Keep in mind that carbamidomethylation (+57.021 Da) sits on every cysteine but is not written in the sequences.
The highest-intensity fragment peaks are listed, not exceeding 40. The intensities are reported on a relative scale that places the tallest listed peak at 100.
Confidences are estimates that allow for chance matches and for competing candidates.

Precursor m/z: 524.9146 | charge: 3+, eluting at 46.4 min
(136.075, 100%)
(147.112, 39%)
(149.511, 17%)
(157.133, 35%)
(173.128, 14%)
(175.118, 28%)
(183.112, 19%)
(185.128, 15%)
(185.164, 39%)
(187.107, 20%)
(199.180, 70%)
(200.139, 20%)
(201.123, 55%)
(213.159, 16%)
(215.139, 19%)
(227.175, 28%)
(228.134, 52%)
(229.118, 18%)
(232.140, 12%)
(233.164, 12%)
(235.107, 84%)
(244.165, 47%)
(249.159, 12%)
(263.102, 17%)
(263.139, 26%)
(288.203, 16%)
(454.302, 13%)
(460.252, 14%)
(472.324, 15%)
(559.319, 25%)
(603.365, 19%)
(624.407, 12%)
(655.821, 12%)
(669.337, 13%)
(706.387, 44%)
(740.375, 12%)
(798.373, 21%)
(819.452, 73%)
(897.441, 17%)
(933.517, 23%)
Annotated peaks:
* 175.118 = y1+
* 235.107 = a2+
* 263.102 = b2+
* 288.203 = y2+
* 655.821 = y11++
* 669.337 = y5+
* 798.373 = y6+
* 897.441 = y7+
Ranking:
1. DFADNLVEDHEIR (confident, 99%)
PTMs: none
Elemental formula: C67H101N19O25
Mass error: +0.2 ppm
Intensity explained: 18%
Precursor neutral mass: 1571.722 Da
Order taken from the database: D1-F2, A3-L6, D9-E11

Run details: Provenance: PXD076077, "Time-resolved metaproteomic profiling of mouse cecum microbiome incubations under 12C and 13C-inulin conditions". The peptides come from proteins digested with trypsin. How were the spectra acquired? On Orbitrap Fusion, using HCD.